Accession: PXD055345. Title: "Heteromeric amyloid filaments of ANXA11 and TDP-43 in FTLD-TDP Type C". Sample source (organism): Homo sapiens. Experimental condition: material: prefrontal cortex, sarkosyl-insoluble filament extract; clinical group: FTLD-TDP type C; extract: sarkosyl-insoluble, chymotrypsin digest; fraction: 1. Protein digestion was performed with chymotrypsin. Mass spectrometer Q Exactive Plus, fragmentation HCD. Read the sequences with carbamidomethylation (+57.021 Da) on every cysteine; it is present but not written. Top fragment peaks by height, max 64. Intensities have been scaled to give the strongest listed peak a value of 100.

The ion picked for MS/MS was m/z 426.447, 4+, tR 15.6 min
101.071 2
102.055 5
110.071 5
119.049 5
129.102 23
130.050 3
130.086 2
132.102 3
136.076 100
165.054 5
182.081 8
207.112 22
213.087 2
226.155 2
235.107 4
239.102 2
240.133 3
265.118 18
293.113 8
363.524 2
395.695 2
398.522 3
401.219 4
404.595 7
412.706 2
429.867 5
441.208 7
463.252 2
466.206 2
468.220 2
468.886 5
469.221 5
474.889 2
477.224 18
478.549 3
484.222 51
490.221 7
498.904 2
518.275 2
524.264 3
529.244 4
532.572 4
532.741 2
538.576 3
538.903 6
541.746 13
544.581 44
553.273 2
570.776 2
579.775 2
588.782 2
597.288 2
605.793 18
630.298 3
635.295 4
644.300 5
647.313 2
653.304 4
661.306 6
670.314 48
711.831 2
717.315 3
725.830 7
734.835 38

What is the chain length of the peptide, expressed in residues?
Peptide length = 14 residues.

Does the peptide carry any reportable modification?
Nope.

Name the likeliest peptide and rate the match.
AYEEKEERDRASGY
Chance of being right: 99%

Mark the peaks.
Imm-E	102.055
Imm-Y	136.076
y1	182.081
a2	207.112
b2	235.107
y2	239.102
int YE-CO	265.118
int YE	293.113
y7++	412.706
y8-H2O++	468.220
y8++	477.224
y9-H2O++	532.741
y9++	541.746
y13+++	544.581
y5	553.273
y10++	605.793
y11-H2O++	661.306
y11++	670.314
y12-H2O++	725.830
y12++	734.835

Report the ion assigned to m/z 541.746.
Identity of m/z 541.746: y9++ - the last 9 residues (EERDRASGY), charge 2+.

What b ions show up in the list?
b2.

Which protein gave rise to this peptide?
Chromobox protein homolog 7 (CBX7, O95931), residues 56 to 69.